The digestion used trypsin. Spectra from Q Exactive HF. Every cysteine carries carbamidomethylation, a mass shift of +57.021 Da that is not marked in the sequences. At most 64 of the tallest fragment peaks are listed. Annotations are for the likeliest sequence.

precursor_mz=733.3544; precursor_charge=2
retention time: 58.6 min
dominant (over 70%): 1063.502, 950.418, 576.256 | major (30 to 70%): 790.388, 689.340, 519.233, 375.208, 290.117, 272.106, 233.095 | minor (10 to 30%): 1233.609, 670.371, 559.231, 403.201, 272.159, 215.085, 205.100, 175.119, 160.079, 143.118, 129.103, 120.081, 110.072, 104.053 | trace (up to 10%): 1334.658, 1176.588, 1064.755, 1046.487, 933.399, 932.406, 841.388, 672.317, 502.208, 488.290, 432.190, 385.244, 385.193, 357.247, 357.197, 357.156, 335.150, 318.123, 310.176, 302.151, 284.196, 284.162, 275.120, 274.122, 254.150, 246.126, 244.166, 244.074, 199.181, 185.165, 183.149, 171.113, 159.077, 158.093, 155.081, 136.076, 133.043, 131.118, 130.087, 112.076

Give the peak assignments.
[(104.05, "Imm-M"), (133.04, "Imm-C(cam)"), (143.12, "internal GI-CO"), (155.08, "internal GP"), (158.09, "y1-NH3"), (159.08, "internal TG"), (171.11, "internal GI"), (175.12, "y1"), (205.10, "a2"), (215.09, "b2-H2O"), (233.10, "b2"), (246.13, "internal IC-CO"), (254.15, "internal TGI-H2O"), (272.11, "b3-H2O"), (272.16, "internal TGI"), (274.12, "internal IC"), (284.20, "internal GII"), (290.12, "b3"), (318.12, "y2-NH3"), (335.15, "y2"), (375.21, "a4"), (385.19, "b4-H2O"), (385.24, "internal TGII"), (403.20, "b4"), (432.19, "internal CTIG"), (502.21, "y4-NH3"), (519.23, "y4"), (559.23, "y5-NH3"), (576.26, "y5"), (672.32, "y6-NH3"), (689.34, "y6"), (790.39, "y7"), (932.41, "y8-H2O"), (933.40, "y8-NH3"), (950.42, "y8"), (1063.50, "y9"), (1176.59, "y10"), (1233.61, "y11"), (1334.66, "y12")]

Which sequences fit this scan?
MTGIICTIGPSCR
Confidence in the match: firm, 99%
Not ruled out: none in contention

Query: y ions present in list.
y1, y2, y4, y5, y6, y7, y8, y9, y10, y11 and y12.

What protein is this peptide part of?
Pyruvate kinase (DPMN_181123, A0A9D4I507), residues 100 to 112.

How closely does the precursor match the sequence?
Calculation gives m/z 733.3516, hence an error of +3.8 ppm.

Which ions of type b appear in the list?
b2, b3 and b4.